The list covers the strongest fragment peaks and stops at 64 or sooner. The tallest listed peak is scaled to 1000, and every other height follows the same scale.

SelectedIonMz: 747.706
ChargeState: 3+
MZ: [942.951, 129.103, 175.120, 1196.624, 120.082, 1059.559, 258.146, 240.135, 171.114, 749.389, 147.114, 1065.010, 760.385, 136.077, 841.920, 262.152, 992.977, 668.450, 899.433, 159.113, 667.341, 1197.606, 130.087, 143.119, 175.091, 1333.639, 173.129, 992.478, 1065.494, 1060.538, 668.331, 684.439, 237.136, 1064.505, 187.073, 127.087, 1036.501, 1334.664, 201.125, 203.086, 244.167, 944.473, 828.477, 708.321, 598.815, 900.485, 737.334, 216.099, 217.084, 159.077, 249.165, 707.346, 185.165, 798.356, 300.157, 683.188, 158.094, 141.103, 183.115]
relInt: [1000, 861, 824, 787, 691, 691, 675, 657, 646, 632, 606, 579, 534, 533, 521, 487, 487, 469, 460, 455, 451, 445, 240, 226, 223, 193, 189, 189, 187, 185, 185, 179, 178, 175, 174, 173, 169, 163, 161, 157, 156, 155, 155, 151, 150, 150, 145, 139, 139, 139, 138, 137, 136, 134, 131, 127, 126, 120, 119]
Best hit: LGSVSDYSVHHC(cam)AC(cam)PVVVVR
Estimated confidence: 99%
Chemical formula: C96H153N29O29S2 | Share of listed intensity explained: 49% | Backbone bonds with an ion: 13 of 19 | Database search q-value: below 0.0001 | Measured neutral mass: 2240.096 Da
Assigned peaks: y16++ 942.951 | y1 175.120 | y10 1196.624 | y9 1059.559 | b3 258.146 | b3-H2O 240.135 | b2 171.114 | y13++ 760.385 | immonium Y 136.077 | y14++ 841.920 | y6 668.450 | y15++ 899.433 | y11++ 667.341 | a2 143.119 | y11 1333.639 | y17++ 992.478 | VH internal 237.136 | y19++ 1064.505 | y7 828.477 | y10++ 598.815 | y1-NH3 158.094

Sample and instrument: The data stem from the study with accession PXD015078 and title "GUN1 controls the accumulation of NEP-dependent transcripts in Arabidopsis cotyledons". organism=Arabidopsis thaliana. The sample: strain: Col-0; genotype: wild type; material: seedlings (cotyledons); treatment: lincomycin; time: 6 days after sowing; extract: soluble protein fraction. Digested with trypsin. Acquisition instrument: Q Exactive.